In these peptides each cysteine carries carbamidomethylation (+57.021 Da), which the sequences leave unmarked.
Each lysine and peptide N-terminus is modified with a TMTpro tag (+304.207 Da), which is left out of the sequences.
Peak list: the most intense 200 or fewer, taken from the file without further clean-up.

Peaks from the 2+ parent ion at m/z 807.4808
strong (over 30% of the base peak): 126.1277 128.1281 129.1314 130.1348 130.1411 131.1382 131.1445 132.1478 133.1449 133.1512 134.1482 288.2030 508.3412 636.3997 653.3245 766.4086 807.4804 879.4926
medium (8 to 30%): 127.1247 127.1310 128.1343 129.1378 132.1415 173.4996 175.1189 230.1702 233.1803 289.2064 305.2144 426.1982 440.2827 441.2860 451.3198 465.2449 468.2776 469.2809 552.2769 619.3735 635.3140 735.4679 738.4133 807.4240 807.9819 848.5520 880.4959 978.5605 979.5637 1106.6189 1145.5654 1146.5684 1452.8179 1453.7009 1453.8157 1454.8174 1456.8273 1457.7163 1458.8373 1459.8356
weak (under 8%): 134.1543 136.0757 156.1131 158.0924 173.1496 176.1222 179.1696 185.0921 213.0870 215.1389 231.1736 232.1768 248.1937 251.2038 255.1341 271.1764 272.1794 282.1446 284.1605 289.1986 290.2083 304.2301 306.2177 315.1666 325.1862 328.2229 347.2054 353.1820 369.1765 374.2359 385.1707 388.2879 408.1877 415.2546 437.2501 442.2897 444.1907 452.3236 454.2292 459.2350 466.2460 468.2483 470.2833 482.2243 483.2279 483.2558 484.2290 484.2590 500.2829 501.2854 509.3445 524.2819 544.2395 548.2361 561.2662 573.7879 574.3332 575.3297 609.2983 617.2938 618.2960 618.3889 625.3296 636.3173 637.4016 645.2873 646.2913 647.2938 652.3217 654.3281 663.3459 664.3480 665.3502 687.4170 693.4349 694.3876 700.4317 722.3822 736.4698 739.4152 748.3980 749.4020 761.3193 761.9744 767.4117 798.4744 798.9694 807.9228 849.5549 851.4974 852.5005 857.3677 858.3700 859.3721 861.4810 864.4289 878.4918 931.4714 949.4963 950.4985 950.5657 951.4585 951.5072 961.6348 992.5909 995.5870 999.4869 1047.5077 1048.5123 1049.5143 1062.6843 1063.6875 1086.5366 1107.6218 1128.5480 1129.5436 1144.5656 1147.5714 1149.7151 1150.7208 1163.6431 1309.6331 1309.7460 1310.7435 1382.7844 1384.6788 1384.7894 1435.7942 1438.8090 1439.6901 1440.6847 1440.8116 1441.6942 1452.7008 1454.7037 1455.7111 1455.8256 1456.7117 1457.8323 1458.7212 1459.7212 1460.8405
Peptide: CSTILVQGK
How sure: high
Calculated monoisotopic mass: 1612.9468 Da
Cleavages seen: 8 of 8
Source protein: Sodium/potassium-transporting ATPase subunit alpha-2 (Atp1a2, P06686)
Location: 515-523
Protein's organism: Rattus norvegicus
Peaks accounted for: 126.1277 reporter, 127.1247 reporter, 127.1310 reporter, 128.1281 reporter, 128.1343 reporter, 129.1314 reporter, 129.1378 reporter, 130.1348 reporter, 130.1411 reporter, 131.1382 reporter, 131.1445 reporter, 132.1415 reporter, 132.1478 reporter, 133.1449 reporter, 133.1512 reporter, 134.1482 reporter, 134.1543 reporter, 215.1389 internal-TI, 305.2144 tag ion, 306.2177 tag ion isotope, 328.2229 internal-TIL, 415.2546 internal-STIL, 437.2501 a1, 451.3198 y1, 452.3236 y1 isotope, 465.2449 b1, 466.2460 b1 isotope, 508.3412 y2, 509.3445 y2 isotope, 524.2819 a2, 552.2769 b2, 618.3889 y3-H2O, 619.3735 y3-NH3, 625.3296 a3, 635.3140 b3-H2O, 636.3173 b3-H2O isotope, 636.3997 y3, 637.4016 y3 isotope, 653.3245 b3, 654.3281 b3 isotope, 735.4679 y4, 736.4698 y4 isotope, 738.4133 a4, 739.4152 a4 isotope, 748.3980 b4-H2O, 749.4020 b4-H2O isotope, 766.4086 b4, 767.4117 b4 isotope, 798.4744 parent-H2O^2+, 798.9694 parent-NH3^2+, 807.4804 parent^2+, 807.9819 parent^2+ isotope, 848.5520 y5, 849.5549 y5 isotope, 851.4974 a5, 852.5005 a5 isotope, 861.4810 b5-H2O, 879.4926 b5, 880.4959 b5 isotope, 950.5657 a6, 961.6348 y6, 978.5605 b6, 979.5637 b6 isotope, 1062.6843 y7, 1063.6875 y7 isotope, 1106.6189 b7, 1107.6218 b7 isotope, 1149.7151 y8, 1150.7208 y8 isotope, 1163.6431 b8

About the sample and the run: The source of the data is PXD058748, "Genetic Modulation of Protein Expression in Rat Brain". The analysed material came from Rattus norvegicus. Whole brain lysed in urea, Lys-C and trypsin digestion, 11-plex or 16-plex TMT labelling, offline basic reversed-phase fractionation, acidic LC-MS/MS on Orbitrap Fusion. Sample details: material: whole brain. The digestion used trypsin. Spectra were recorded on Orbitrap Fusion using HCD fragmentation.